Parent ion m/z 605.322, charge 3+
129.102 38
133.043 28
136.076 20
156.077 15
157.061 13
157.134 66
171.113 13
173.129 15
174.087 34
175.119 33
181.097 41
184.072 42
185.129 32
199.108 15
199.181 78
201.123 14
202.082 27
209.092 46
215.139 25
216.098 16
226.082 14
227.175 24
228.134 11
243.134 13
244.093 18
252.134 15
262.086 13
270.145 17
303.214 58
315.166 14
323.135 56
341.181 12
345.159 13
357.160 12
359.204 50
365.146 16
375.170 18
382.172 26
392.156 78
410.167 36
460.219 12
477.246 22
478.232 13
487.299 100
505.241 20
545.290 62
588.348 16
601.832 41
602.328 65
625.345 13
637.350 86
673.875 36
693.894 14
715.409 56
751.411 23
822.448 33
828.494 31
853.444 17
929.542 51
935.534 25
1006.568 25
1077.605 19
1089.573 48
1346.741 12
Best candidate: EPNSIAIC(+57.02)TLLDKPSR
Est. probability: 99%
Mods: carbamidomethylation on C8 | Elemental formula: C77H132N22O26S | Theoretical neutral mass: 1812.9404 Da | Backbone bonds with an ion: 11 of 15 | From protein: Hypoxanthine phosphoribosyltransferase (hpt, B6ELF0) | Residues: 118-133 | Species: Aliivibrio salmonicida | Precursor neutral mass: 1812.944 Da | Order not fixed by the main ion series: E1-S4, P14-S15
Annotated peaks: 133.04 (immonium C(cam)), 157.13 (int(IA-CO)), 173.13 (int(SI-CO)), 174.09 (int(NS-CO)), 175.12 (y1), 184.07 (int(NS-H2O)), 185.13 (int(IA)), 199.11 (a2), 199.18 (int(LL-CO)), 201.12 (int(SI)), 202.08 (int(NS)), 209.09 (b2-H2O), 215.14 (int(TL)), 227.18 (int(LL)), 262.09 (int(C(+57.02)T)), 315.17 (int(NSI)), 323.14 (b3-H2O), 341.18 (int(DKP)), 345.16 (int(AIC(+57.02))), 357.16 (int(IC(+57.02)T-H2O)), 359.20 (y3), 375.17 (int(IC(+57.02)T)), 410.17 (b4-H2O), 487.30 (y4), 545.29 (y9 2+), 601.83 (y10 2+), 602.33 (y5), 637.35 (y11 2+), 693.89 (y12 2+), 715.41 (y6), 828.49 (y7), 929.54 (y8), 1089.57 (y9)

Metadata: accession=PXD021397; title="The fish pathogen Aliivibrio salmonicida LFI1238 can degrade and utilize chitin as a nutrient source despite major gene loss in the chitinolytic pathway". This sample is of Aliivibrio salmonicida LFI1238 origin. Experimental condition: strain: LFI1238; medium: minimal medium with 1% beta-chitin as sole carbon source; time: mid-exponential phase. Proteolysis: trypsin. Note that the data were acquired on Q Exactive with HCD fragmentation.